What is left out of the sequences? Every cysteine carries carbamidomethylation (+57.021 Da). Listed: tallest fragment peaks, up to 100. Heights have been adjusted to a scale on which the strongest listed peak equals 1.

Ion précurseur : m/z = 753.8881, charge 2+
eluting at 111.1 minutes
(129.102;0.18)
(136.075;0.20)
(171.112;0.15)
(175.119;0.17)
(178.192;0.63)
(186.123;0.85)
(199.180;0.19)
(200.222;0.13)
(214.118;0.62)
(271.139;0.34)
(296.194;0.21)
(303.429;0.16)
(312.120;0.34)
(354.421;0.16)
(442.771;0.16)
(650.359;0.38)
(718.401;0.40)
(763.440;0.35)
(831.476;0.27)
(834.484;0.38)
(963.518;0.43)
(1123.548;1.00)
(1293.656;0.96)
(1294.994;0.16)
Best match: NVGLCEAIVQFTR
P(correct): 99%
Chemical formula: C65H107N19O20S; Precursor mass error: -2.9 ppm; Intensity explained: 64%; Backbone bonds with an ion: 8 of 12; From protein: Vacuolar fusion protein CCZ1 homolog (CCZ1, P86791); Residues: 61-73; Protein's organism: Homo sapiens; Measured neutral mass: 1505.762 Da
Annotation: y9 = 1123.548, y11 = 1293.656, a2 = 186.123, b2 = 214.118, y8 = 963.518, y5 = 650.359, y7 = 834.484, y6 = 763.440, b3 = 271.139, y1 = 175.119, int(GL) = 171.112

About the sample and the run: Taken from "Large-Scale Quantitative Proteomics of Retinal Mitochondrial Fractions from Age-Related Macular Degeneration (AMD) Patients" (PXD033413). The sample was sourced from Homo sapiens. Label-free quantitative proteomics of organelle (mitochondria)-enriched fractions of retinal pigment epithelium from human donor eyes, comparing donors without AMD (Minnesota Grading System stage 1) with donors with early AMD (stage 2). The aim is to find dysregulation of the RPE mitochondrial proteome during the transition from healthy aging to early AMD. Recorded for this sample: material: retinal pigment epithelium, organelle-enriched fraction; clinical group: no AMD (Minnesota Grading System stage 1). Digestion was done with trypsin. The instrument was Orbitrap Fusion Lumos.